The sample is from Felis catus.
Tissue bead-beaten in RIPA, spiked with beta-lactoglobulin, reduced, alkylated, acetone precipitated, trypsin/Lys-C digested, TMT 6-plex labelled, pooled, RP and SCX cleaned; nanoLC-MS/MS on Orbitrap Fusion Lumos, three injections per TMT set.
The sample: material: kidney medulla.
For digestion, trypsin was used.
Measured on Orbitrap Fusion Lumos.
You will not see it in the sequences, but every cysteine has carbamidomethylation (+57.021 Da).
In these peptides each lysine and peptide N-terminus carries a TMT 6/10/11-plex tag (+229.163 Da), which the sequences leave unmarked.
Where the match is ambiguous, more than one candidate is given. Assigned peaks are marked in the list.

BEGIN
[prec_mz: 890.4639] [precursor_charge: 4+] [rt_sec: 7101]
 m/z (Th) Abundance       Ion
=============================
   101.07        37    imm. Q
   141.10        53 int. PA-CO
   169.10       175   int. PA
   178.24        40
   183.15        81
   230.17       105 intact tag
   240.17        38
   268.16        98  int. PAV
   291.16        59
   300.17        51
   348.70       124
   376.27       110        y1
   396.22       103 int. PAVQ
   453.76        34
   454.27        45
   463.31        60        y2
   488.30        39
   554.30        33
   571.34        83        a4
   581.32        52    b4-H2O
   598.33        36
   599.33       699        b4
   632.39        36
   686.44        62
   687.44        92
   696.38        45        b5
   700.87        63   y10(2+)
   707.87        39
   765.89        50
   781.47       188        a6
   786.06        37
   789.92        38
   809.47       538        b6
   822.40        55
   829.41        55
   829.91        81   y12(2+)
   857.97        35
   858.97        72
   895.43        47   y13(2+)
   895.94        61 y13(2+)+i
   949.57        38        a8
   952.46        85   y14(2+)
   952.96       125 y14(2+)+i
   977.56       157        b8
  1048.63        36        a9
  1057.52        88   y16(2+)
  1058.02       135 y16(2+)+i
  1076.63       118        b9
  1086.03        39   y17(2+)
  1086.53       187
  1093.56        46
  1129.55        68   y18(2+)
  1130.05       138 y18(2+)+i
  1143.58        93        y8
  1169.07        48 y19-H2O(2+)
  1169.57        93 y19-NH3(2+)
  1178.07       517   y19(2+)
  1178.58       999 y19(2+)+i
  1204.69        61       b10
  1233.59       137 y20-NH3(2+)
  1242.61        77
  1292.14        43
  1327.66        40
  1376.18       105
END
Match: GPSQPLPAVQPSGPINMEETRPEGSYFSK
Posterior probability: 99%
Next best: none in contention
Formula: C152[13C]8H250N38[15N]2O49S | Precursor error: +1.0 ppm | Intensity explained: 77% | Bond coverage: 16 of 28 | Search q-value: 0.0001 | Protein match: A-kinase anchor protein 2 C-terminal domain-containing protein (PALM2AKAP2, A0ABI7WIE6) | Neutral mass: 3557.826 Da